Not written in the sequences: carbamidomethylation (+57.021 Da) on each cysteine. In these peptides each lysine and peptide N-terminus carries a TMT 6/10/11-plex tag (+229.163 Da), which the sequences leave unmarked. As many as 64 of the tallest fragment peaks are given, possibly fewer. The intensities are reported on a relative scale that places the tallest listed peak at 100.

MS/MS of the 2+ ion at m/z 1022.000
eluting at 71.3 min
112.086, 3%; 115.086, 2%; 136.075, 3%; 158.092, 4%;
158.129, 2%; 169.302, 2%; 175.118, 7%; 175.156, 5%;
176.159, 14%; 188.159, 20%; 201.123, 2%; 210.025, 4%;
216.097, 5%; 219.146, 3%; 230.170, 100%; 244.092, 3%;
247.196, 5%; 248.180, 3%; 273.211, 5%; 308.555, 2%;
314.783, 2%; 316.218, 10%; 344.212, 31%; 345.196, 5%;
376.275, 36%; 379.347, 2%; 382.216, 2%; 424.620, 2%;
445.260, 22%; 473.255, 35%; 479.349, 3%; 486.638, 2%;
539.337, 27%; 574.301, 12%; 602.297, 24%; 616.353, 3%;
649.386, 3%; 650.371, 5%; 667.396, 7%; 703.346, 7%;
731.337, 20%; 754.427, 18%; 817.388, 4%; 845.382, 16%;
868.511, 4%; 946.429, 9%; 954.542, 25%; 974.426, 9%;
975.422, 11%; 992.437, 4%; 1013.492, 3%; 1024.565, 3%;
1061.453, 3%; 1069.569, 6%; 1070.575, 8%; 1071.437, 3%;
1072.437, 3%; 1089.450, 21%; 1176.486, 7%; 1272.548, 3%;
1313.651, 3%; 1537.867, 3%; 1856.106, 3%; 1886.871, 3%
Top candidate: NEEENEN[Deamidated]SISQYK (0.99)
PTMs: deamidation on N7; Chemical formula: C80[13C]8H137N19[15N]2O34; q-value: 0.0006; Protein's organism: Homo sapiens; Order not fixed by the main ion series: none
Marked peaks: y1 at 376.275, y2 at 539.337, y3 at 667.396, y4 at 754.427, y6 at 954.542, y7 at 1069.569, b1 at 344.212, b2 at 473.255, b3 at 602.297, b4 at 731.337, b5 at 845.382, b6 at 974.426, b7 at 1089.450, b8 at 1176.486, y3-H2O at 649.386, y3-NH3 at 650.371, b7-H2O at 1071.437, b9-NH3 at 1272.548, a1 at 316.218, a2 at 445.260, a3 at 574.301, a4 at 703.346, a5 at 817.388, a6 at 946.429, a7 at 1061.453, parent-NH3(2+) at 1013.492, int SI at 201.123, int SQ at 216.097, int EN at 244.092, imm Y at 136.075, intact tag at 230.170, y7+i at 1070.575, b7-H2O+i at 1072.437

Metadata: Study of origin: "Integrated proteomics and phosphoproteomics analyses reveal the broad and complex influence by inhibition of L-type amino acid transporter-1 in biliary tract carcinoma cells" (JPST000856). The analysed material came from Homo sapiens. Conditions of this sample: strain: KKU-213; material: biliary tract cancer cells; extract: whole proteome. The protein sample was treated with trypsin for digestion. MS used: Q Exactive.